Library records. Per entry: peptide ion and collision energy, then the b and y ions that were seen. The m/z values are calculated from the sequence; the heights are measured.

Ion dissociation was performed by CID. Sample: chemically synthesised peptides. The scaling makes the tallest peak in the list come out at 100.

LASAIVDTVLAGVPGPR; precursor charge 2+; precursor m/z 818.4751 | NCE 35
426.246 (100) y(4)+
456.282 (2) b(5)+
525.314 (32) y(5)+
555.350 (2) b(6)+
582.336 (45) y(6)+
653.373 (20) y(7)+
670.377 (2) b(7)+
766.457 (20) y(8)+
771.425 (3) b(8)+
865.525 (4) y(9)+
870.493 (10) b(9)+
966.573 (4) y(10)+
983.577 (12) b(10)+
1054.614 (25) b(11)+
1081.600 (6) y(11)+
1111.636 (22) b(12)+
1180.668 (6) y(12)+
1210.704 (76) b(13)+

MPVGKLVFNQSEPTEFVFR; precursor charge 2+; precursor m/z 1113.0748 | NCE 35
322.187 (2) y(2)+
328.169 (3) b(3)+
385.190 (2) b(4)+
421.256 (4) y(3)+
513.285 (7) b(5)+
568.324 (18) y(4)+
626.369 (13) b(6)+
665.845 (1) b(12)++
697.367 (6) y(5)+
725.438 (27) b(7)+
798.414 (3) y(6)+
800.394 (1) y(13)++
856.936 (1) y(14)++
872.506 (20) b(8)+
895.467 (100) y(7)+
902.951 (1) b(16)++
920.983 (7) y(15)++
949.494 (62) y(16)++
952.485 (2) b(17)++
986.549 (12) b(9)+
999.028 (8) y(17)++
1024.510 (20) y(8)+
1026.019 (8) b(18)++
1047.555 (17) y(18)++
1201.640 (9) b(11)+
1239.600 (17) y(10)+
1330.682 (42) b(12)+
1353.643 (44) y(11)+
1427.735 (2) b(13)+
1500.712 (76) y(12)+
1528.783 (2) b(14)+
1599.780 (42) y(13)+
1657.825 (7) b(15)+
1712.864 (30) y(14)+
1804.894 (3) b(16)+
1897.981 (6) y(16)+
1903.962 (6) b(17)+
1997.049 (2) y(17)+

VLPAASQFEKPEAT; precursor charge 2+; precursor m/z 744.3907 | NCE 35
417.198 (20) y(4)+
452.287 (4) b(5)+
539.319 (1) b(6)+
545.293 (13) y(5)+
638.314 (100) y(12)++
649.343 (6) b(12)++
667.377 (6) b(7)+
674.336 (4) y(6)+
684.862 (23) b(13)++
694.856 (1) y(13)++
814.446 (5) b(8)+
821.404 (6) y(7)+
943.488 (16) b(9)+
949.463 (2) y(8)+
1036.495 (4) y(9)+
1071.583 (37) b(10)+
1107.532 (2) y(10)+
1275.622 (4) y(12)+
1297.679 (2) b(12)+

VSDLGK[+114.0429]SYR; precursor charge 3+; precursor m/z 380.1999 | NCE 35
175.119 (6) y(1)+
187.108 (15) b(2)+
213.111 (3) y(3)++
302.135 (11) b(3)+
334.180 (13) y(4)++
338.182 (9) y(2)+
357.693 (16) b(6)++
362.690 (41) y(5)++
401.209 (2) b(7)++
415.219 (6) b(4)+
419.233 (41) y(6)++
425.214 (48) y(3)+
472.240 (4) b(5)+
476.746 (62) y(7)++
520.262 (100) y(8)++
667.352 (1) y(4)+
724.374 (8) y(5)+

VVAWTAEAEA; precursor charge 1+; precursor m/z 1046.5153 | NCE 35
456.261 (1) b(4)+
557.308 (3) b(5)+
591.262 (5) y(6)+
628.345 (8) b(6)+
757.388 (20) b(7)+
777.341 (7) y(7)+
828.425 (47) b(8)+
848.378 (6) y(8)+
957.468 (100) b(9)+

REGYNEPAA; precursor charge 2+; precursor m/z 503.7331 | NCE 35
258.145 (56) y(3)+
286.151 (1) b(2)+
343.172 (1) b(3)+
375.164 (4) b(6)++
387.187 (4) y(4)+
423.691 (28) b(7)++
459.209 (100) b(8)++
620.279 (8) b(5)+
721.315 (1) y(7)+
749.321 (89) b(6)+
917.411 (4) b(8)+

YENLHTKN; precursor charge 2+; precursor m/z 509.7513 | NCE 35
261.156 (17) y(2)+
293.113 (77) b(2)+
329.153 (2) b(5)++
362.203 (52) y(3)+
363.698 (22) y(6)++
407.156 (31) b(3)+
428.220 (14) y(7)++
443.725 (100) b(7)++
499.262 (46) y(4)+
520.240 (6) b(4)+
612.346 (28) y(5)+
657.299 (54) b(5)+
726.389 (91) y(6)+
758.347 (25) b(6)+
855.432 (9) y(7)+
886.442 (58) b(7)+

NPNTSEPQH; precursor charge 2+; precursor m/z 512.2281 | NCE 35
156.077 (3) y(1)+
212.103 (5) b(2)+
326.146 (5) b(3)+
381.188 (62) y(3)+
406.680 (6) y(7)++
427.194 (8) b(4)+
455.207 (100) y(8)++
597.263 (28) y(5)+
643.268 (24) b(6)+
698.310 (24) y(6)+
740.321 (1) b(7)+
812.353 (20) y(7)+
868.380 (10) b(8)+

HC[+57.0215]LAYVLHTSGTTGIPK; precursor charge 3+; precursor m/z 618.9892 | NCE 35
207.639 (2) y(4)++
244.166 (35) y(2)+
298.097 (15) b(2)+
357.250 (2) y(3)+
372.679 (1) b(6)++
380.714 (1) y(8)++
411.181 (9) b(3)+
414.271 (1) y(4)+
429.221 (2) b(7)++
431.237 (1) y(9)++
482.218 (8) b(4)+
497.750 (43) b(8)++
499.767 (27) y(10)++
515.319 (2) y(5)+
548.274 (42) b(9)++
556.309 (7) y(11)++
591.790 (12) b(10)++
605.843 (12) y(12)++
645.281 (8) b(5)+
670.824 (5) b(12)++
673.388 (13) y(7)+
687.375 (10) y(13)++
721.348 (4) b(13)++
722.893 (20) y(14)++
744.350 (20) b(6)+
749.859 (60) b(14)++
760.420 (33) y(8)+
779.435 (50) y(15)++
806.401 (100) b(15)++
854.927 (6) b(16)++
857.434 (44) b(7)+
859.451 (89) y(16)++
861.468 (49) y(9)+
994.493 (3) b(8)+
998.527 (11) y(10)+
1095.540 (1) b(9)+
1111.611 (3) y(11)+

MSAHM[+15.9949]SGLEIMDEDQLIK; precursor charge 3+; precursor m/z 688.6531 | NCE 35
260.197 (5) y(2)+
359.636 (3) b(7)++
373.281 (5) y(3)+
416.178 (1) b(8)++
480.699 (45) b(9)++
496.242 (12) y(8)++
501.340 (5) y(4)+
537.241 (60) b(10)++
552.784 (17) y(9)++
574.211 (4) b(5)+
602.762 (45) b(11)++
616.366 (14) y(5)+
617.305 (10) y(10)++
660.275 (28) b(12)++
661.243 (13) b(6)+
673.847 (5) y(11)++
702.358 (3) y(12)++
718.265 (3) b(7)+
724.796 (15) b(13)++
745.409 (14) y(6)+
782.310 (8) b(14)++
831.349 (12) b(8)+
846.339 (14) b(15)++
860.436 (60) y(7)+
902.881 (41) b(16)++
923.440 (1) y(16)++
959.423 (87) b(17)++
960.391 (100) b(9)+
966.956 (3) y(17)++
991.477 (44) y(8)+
1073.475 (10) b(10)+
1104.561 (12) y(9)+
1204.516 (1) b(11)+
1233.603 (1) y(10)+

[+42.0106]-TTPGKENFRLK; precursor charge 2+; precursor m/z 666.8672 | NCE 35
416.298 (2) y(3)+
459.222 (1) b(8)++
467.777 (4) y(7)++
496.288 (5) y(8)++
527.282 (3) b(5)+
537.272 (7) b(9)++
544.814 (100) y(9)++
563.366 (3) y(4)+
593.814 (8) b(10)++
595.338 (12) y(10)++
656.325 (2) b(6)+
677.409 (9) y(5)+
770.368 (1) b(7)+
806.452 (15) y(6)+
934.547 (3) y(7)+
991.568 (5) y(8)+
1073.537 (2) b(9)+
1088.621 (12) y(9)+

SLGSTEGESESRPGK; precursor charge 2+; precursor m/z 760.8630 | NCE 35
258.145 (2) b(3)+
301.187 (27) y(3)+
345.177 (1) b(4)+
446.225 (2) b(5)+
457.288 (11) y(4)+
473.733 (4) y(9)++
538.254 (4) y(10)++
544.320 (53) y(5)+
575.267 (3) b(6)+
588.778 (14) y(11)++
632.289 (49) b(7)+
659.299 (2) b(13)++
660.805 (100) y(13)++
673.363 (14) y(6)+
687.810 (3) b(14)++
717.347 (9) y(14)++
889.437 (14) y(8)+
946.459 (79) y(9)+
977.406 (4) b(10)+
1064.438 (1) b(11)+
1075.501 (30) y(10)+
1176.549 (16) y(11)+
1220.539 (42) b(12)+
1263.581 (2) y(12)+
1320.603 (14) y(13)+
1374.613 (2) b(14)+